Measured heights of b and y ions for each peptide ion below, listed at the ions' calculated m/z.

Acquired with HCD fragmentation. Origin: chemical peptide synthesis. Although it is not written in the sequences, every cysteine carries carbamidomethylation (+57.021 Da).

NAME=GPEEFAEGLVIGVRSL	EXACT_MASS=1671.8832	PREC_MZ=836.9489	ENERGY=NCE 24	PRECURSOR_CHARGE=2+
m/z,Relative,ion
132.102,1,y1+
155.081,12,b2+
219.134,1,y2+
284.124,24,b3+
375.235,46,y3+
413.167,29,b4+
474.303,11,y4+
531.325,100,y5+
560.235,21,b5+
631.272,22,b6+
644.409,68,y6+
727.886,20,b14++
743.477,44,y7+
759.912,1,y14++
760.315,25,b7+
771.402,10,b15++
808.438,4,y15++
817.336,8,b8+
856.561,13,y8+
913.583,58,y9+
930.420,20,b9+
1029.489,25,b10+
1042.625,38,y10+
1113.663,43,y11+
1142.573,23,b11+
1199.594,4,b12+
1260.731,25,y12+
1298.663,10,b13+
1389.774,10,y13+
1518.816,4,y14+

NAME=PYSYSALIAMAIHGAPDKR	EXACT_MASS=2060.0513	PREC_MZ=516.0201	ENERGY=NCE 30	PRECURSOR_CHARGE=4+
m/z,Relative,ion
175.119,6,y1+
261.123,4,b2+
303.214,52,y2+
322.182,2,y9+++
348.155,7,b3+
365.862,4,y10+++
389.541,2,y11+++
390.709,19,y7++
427.236,5,y12+++
447.251,7,y8++
482.770,18,y9++
511.219,4,b4+
515.294,7,y4+
548.290,34,y10++
583.809,100,y11++
586.331,4,y5+
598.251,4,b5+
640.351,51,y12++
643.352,21,y6+
669.288,26,b6+
696.893,8,y13++
780.411,18,y7+
782.372,22,b7+
893.495,3,y8+

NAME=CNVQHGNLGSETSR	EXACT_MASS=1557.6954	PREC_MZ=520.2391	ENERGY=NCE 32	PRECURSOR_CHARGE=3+
m/z,Relative,ion
175.119,17,y1+
262.151,11,y2+
275.081,22,b2+
348.648,4,b6++
363.199,29,y3+
374.149,8,b3+
405.669,18,b7++
462.211,5,b8++
492.241,18,y4+
529.255,30,y10++
579.273,35,y5+
593.284,5,y11++
636.295,100,y6+
642.818,14,y12++
699.840,14,y13++
749.379,16,y7+
810.331,18,b7+
863.422,8,y8+
920.443,19,y9+
1057.502,7,y10+

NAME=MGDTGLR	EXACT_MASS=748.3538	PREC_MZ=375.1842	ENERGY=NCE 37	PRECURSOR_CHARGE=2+
m/z,Relative,ion
175.119,76,y1+
189.069,7,b2+
288.203,5,y2+
304.096,2,b3+
345.224,17,y3+
446.272,100,y4+
561.299,17,y5+
618.321,68,y6+

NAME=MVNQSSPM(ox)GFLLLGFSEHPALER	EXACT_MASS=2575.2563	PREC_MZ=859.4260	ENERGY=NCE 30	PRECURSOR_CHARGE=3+
m/z,Relative,ion
175.119,38,y1+
231.116,16,b2+
345.159,11,b3+
473.218,9,b4+
571.783,14,y10++
585.336,59,y5+
628.325,10,y11++
722.394,15,y6+
851.437,8,y7+
916.972,12,y16++
938.469,29,y8+
965.498,100,y17++
1009.014,23,y18++
1052.530,32,y19++
1085.537,26,y9+
1142.559,73,y10+
1255.643,30,y11+
1368.727,12,y12+
1685.901,9,y15+

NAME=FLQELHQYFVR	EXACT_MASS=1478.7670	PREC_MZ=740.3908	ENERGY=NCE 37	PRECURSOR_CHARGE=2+
m/z,Relative,ion
175.119,53,y1+
261.160,23,b2+
274.187,11,y2+
389.218,17,b3+
421.256,18,y3+
425.222,22,y6++
481.764,4,y7++
518.261,12,b4+
584.319,41,y4+
610.315,5,y9++
666.857,4,y10++
712.378,61,y5+
768.404,4,b6+
849.437,100,y6+
896.462,3,b7+
962.521,50,y7+
1059.526,3,b8+
1091.563,48,y8+
1219.622,34,y9+
1332.706,3,y10+